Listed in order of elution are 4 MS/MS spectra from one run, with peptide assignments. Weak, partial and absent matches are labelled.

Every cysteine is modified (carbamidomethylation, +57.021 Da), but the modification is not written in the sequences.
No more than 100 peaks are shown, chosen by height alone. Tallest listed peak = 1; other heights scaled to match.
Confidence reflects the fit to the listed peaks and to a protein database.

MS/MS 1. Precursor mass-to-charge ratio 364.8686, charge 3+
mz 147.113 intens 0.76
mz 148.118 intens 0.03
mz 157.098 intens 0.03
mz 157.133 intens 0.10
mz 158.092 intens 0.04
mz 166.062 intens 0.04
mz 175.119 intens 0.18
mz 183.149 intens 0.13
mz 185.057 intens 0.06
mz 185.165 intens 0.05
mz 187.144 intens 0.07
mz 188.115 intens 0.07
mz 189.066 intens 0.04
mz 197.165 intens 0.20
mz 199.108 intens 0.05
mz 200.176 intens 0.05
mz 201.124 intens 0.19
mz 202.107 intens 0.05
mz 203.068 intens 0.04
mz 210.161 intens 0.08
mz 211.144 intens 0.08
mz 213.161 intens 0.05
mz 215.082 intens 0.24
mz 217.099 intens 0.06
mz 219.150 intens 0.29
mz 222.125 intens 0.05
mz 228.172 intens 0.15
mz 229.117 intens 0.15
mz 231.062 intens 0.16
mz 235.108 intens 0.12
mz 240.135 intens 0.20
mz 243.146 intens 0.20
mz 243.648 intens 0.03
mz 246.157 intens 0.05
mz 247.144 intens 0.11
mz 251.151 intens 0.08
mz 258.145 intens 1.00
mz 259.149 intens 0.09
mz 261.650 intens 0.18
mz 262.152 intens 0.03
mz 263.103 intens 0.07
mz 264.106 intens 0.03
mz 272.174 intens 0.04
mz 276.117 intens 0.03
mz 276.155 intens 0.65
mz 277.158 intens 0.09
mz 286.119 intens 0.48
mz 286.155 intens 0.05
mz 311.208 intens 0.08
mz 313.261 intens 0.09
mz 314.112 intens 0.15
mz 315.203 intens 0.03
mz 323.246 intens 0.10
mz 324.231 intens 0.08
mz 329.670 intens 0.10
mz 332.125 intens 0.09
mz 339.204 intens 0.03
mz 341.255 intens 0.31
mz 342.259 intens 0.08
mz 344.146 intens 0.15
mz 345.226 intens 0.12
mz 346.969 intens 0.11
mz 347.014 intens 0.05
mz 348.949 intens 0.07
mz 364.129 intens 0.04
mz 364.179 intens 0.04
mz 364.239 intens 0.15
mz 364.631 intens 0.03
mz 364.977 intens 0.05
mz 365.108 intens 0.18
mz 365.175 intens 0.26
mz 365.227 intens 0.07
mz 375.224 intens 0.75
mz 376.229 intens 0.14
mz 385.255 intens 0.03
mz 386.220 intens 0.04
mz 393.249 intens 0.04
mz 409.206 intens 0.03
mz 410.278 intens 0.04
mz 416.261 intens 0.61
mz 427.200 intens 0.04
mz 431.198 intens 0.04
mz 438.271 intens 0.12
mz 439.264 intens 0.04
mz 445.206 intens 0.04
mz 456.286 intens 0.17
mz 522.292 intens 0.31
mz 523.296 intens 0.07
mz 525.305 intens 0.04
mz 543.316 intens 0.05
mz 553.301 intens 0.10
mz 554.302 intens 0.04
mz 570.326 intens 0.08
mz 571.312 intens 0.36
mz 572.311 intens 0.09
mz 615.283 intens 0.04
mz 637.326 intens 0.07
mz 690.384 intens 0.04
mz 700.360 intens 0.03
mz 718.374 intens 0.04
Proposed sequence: KVIN[Deamidated]DFVEK
Confidence: 99%
Lower-ranked matches: none found
Bond coverage: 7 of 8
What each peak is: 147.113 y1, 148.118 y1 M+1, 185.165 internal-VI-CO, 188.115 y3++, 200.176 a2, 201.124 internal-IN[Deamidated]-CO, 203.068 internal-N[Deamidated]D-CO, 210.161 b2-H2O, 211.144 b2-NH3, 213.161 internal-VI, 219.150 internal-FV-CO, 228.172 b2, 229.117 internal-IN[Deamidated], 231.062 internal-N[Deamidated]D, 235.108 internal-DF-CO, 247.144 internal-FV, 258.145 y2-H2O, 259.149 y2-H2O M+1, 261.650 y4++, 262.152 y4++ M+1, 263.103 internal-DF, 264.106 internal-DF M+1, 276.155 y2, 277.158 y2 M+1, 286.155 b5++, 313.261 a3, 323.246 b3-H2O, 324.231 b3-NH3, 341.255 b3, 342.259 b3 M+1, 344.146 internal-IN[Deamidated]D, 375.224 y3, 376.229 y3 M+1, 438.271 b4-H2O, 456.286 b4, 522.292 y4, 523.296 y4 M+1, 543.316 a5, 553.301 b5-H2O, 554.302 b5-H2O M+1, 571.312 b5, 572.311 b5 M+1, 637.326 y5, 690.384 a6, 700.360 b6-H2O, 718.374 b6

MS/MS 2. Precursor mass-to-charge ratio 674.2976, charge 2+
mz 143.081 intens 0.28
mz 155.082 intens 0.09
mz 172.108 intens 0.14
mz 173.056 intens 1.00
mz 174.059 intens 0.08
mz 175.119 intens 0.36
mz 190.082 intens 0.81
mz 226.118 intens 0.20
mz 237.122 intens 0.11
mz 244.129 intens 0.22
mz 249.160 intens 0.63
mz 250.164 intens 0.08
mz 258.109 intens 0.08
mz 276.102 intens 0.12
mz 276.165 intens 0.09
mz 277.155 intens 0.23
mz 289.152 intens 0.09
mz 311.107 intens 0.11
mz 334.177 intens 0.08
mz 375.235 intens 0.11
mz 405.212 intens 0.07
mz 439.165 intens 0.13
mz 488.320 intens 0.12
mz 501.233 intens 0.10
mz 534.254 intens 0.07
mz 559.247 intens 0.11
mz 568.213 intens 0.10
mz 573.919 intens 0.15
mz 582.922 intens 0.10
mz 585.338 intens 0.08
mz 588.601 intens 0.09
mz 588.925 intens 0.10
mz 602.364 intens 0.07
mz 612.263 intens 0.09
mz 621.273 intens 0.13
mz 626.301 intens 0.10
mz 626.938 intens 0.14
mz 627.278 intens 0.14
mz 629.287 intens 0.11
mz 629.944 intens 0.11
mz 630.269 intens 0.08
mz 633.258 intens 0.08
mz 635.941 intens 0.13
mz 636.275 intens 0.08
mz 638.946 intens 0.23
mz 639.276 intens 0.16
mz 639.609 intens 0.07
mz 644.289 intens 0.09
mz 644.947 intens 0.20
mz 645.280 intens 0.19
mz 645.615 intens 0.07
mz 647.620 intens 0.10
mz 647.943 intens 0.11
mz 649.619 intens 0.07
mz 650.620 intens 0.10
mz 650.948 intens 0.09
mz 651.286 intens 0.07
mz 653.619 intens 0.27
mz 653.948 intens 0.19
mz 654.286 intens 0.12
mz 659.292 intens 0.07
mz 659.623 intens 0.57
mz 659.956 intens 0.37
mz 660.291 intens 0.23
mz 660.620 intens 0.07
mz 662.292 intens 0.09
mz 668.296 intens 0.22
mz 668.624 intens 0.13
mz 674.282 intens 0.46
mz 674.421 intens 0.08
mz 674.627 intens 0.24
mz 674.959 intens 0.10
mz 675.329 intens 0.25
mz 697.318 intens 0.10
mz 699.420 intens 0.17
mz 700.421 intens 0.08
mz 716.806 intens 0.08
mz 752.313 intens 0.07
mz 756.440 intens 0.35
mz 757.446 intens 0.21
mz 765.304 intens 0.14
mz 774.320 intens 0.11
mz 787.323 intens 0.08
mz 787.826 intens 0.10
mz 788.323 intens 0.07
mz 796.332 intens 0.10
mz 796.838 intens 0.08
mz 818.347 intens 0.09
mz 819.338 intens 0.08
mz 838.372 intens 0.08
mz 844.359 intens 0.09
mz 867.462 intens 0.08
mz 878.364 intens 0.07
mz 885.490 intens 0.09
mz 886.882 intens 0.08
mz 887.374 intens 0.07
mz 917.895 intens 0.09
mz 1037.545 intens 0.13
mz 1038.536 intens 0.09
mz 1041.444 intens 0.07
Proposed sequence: YLGAEYM[Oxidation]QSVGN
Confidence: 99%
Lower-ranked matches: none found
Bond coverage: 8 of 11
Source protein: Serotransferrin (Tf, Q921I1)
Residues: 668-679
Organism: Mus musculus
Peptide ends: one end was not made by the enzyme
What each peak is: 173.056 y2-NH3, 174.059 y2-NH3 M+1, 190.082 y2, 226.118 internal-SVG-H2O, 244.129 internal-SVG, 249.160 a2, 250.164 a2 M+1, 258.109 internal-GAE, 277.155 b2, 289.152 y3, 334.177 b3, 405.212 b4, 439.165 internal-YM[Oxidation]Q, 534.254 b5, 633.258 y6-H2O, 651.286 y6, 697.318 b6, 796.332 y7-H2O, 844.359 b7, 1041.444 b9-H2O

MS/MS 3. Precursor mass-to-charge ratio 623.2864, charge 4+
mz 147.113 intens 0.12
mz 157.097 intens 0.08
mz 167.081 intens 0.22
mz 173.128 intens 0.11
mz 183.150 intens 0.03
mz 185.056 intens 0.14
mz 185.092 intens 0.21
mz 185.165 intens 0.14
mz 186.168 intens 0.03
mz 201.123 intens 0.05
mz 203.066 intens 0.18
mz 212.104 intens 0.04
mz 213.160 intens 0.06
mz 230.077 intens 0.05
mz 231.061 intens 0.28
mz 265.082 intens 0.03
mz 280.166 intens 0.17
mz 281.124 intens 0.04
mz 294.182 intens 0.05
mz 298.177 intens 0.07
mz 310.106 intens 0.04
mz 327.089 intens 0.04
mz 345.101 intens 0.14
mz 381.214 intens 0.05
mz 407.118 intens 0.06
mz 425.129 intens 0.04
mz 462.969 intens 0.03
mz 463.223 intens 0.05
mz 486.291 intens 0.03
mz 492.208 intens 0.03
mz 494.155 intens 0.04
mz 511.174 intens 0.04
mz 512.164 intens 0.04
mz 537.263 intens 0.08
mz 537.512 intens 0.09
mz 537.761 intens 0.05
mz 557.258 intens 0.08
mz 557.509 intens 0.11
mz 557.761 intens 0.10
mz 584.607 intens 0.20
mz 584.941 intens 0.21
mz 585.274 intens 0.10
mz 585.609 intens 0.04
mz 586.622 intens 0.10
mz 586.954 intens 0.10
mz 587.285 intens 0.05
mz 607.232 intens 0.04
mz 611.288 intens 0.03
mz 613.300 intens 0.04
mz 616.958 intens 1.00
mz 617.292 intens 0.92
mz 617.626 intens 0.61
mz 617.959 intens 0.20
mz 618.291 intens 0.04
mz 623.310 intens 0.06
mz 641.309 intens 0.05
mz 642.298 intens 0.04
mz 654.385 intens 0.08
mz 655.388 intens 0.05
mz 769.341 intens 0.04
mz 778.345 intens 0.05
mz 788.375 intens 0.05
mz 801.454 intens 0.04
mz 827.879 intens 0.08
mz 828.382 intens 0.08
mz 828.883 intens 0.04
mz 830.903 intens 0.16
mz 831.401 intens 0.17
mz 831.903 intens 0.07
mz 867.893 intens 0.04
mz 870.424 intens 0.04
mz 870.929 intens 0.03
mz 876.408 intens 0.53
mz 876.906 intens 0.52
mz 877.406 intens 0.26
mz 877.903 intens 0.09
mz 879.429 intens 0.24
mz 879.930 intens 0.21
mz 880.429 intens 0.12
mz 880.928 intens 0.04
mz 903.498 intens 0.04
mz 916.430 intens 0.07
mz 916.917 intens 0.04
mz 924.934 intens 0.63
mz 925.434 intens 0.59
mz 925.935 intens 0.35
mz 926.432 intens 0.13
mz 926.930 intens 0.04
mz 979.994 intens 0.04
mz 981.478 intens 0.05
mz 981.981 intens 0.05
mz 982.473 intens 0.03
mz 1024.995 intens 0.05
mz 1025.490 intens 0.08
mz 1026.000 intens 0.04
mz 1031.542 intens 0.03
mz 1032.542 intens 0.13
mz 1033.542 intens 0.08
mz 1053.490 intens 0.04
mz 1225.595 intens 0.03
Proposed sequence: DDNPSLPPVERPEAEAMCTSFK
Confidence: 75%
Lower-ranked matches: something unlisted, 25%
What each peak is: 147.113 y1, 157.097 internal-PS-CO, 167.081 internal-PS-H2O, 173.128 internal-SL-CO, 185.092 internal-PS, 201.123 internal-SL, 203.066 a2, 212.104 internal-NP, 230.077 internal-DN, 231.061 b2, 280.166 internal-PSL-H2O, 294.182 y2, 298.177 internal-PSL, 327.089 b3-H2O, 345.101 b3, 381.214 y3, 425.129 b4-NH3, 511.174 b5-H2O, 512.164 b5-NH3, 537.263 y19++++, 537.512 y19++++ M+1, 537.761 y19++++ M+2, 584.607 y15+++, 584.941 y15+++ M+1, 585.274 y15+++ M+2, 585.609 y15+++ M+3, 616.958 y16+++, 617.292 y16+++ M+1, 617.626 y16+++ M+2, 617.959 y16+++ M+3, 642.298 y5, 769.341 y13-H2O++, 778.345 y13++, 827.879 y14++, 828.382 y14++ M+1, 828.883 y14++ M+2, 867.893 y15-NH3++, 876.408 y15++, 876.906 y15++ M+1, 877.406 y15++ M+2, 877.903 y15++ M+3, 924.934 b17++, 925.434 b17++ M+1, 925.935 b17++ M+2, 926.432 b17++ M+3, 981.478 y17++, 981.981 y17++ M+1, 1024.995 y18++, 1025.490 y18++ M+1, 1026.000 y18++ M+2

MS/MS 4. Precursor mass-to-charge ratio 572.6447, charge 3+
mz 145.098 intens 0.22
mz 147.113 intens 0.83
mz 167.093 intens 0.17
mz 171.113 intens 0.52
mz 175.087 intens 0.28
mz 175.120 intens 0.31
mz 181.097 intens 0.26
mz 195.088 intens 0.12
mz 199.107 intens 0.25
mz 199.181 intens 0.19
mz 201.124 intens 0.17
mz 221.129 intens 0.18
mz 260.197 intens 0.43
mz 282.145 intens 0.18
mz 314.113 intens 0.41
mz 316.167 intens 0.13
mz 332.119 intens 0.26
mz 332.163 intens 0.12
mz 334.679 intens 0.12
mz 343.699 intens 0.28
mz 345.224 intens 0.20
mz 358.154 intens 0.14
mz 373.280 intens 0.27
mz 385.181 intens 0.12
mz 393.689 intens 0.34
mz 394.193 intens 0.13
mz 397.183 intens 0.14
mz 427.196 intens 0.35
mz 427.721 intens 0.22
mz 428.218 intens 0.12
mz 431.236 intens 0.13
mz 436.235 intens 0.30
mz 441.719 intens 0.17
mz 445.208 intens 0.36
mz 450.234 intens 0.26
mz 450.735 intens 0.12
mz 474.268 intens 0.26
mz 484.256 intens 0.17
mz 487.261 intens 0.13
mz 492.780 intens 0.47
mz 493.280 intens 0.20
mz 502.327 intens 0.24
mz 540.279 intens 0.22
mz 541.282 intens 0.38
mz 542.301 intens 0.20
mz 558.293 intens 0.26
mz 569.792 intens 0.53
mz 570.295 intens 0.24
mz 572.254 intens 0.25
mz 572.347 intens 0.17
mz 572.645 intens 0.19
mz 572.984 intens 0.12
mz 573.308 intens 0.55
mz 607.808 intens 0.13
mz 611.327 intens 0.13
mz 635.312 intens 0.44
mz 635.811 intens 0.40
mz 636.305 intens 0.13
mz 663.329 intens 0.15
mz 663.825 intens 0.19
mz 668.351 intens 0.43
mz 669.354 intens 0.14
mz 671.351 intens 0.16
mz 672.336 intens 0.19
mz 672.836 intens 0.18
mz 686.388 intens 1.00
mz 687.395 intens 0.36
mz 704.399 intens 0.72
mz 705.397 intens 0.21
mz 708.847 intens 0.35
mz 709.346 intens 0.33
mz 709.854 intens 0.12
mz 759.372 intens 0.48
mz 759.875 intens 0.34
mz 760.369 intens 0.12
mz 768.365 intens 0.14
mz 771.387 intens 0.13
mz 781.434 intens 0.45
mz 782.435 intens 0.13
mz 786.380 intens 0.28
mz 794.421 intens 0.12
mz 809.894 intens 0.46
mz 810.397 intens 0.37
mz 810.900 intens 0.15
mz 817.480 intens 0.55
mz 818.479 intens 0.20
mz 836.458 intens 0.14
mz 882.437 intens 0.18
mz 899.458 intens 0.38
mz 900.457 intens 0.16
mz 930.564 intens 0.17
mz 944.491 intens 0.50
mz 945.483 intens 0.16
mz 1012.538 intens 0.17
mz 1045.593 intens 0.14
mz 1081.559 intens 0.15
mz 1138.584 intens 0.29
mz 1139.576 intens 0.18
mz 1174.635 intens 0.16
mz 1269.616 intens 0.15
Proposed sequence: KNNGKEDLIW[Oxidation]EILK
Confidence: 90%
Lower-ranked matches: none found
Bond coverage: 10 of 13
Source protein: Serotransferrin (Tf, Q921I1)
Residues: 274-287
Organism: Mus musculus
What each peak is: 147.113 y1, 260.197 y2, 343.699 y5-H2O++, 373.280 y3, 385.181 b7-NH3++, 393.689 b7++, 394.193 b7++ M+1, 397.183 b4-NH3, 427.196 internal-IW[Oxidation]E-H2O, 441.719 b8-NH3++, 445.208 internal-IW[Oxidation]E, 450.234 b8++, 450.735 b8++ M+1, 502.327 y4, 542.301 b5, 558.293 internal-LIW[Oxidation]E, 572.645 prec+++, 572.984 prec+++ M+1, 607.808 b10++, 663.329 b11-H2O++, 663.825 b11-NH3++, 671.351 b6, 672.336 b11++, 672.836 b11++ M+1, 686.388 y5-H2O, 687.395 y5-H2O M+1, 704.399 y5, 705.397 y5 M+1, 768.365 b7-H2O, 786.380 b7, 794.421 y13++, 817.480 y6, 818.479 y6 M+1, 882.437 b8-NH3, 899.458 b8, 900.457 b8 M+1, 930.564 y7, 1012.538 b9, 1045.593 y8, 1174.635 y9

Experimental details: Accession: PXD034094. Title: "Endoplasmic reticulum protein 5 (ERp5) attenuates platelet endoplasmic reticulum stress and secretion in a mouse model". The sample was taken from Mus musculus. The sample: genotype: wild type; material: platelet releasate; treatment: thrombin 0.5 U/ml; time: 5 min; sex: male. The proteins underwent trypsin digestion. The instrument was Q Exactive HF, and the fragmentation method was HCD.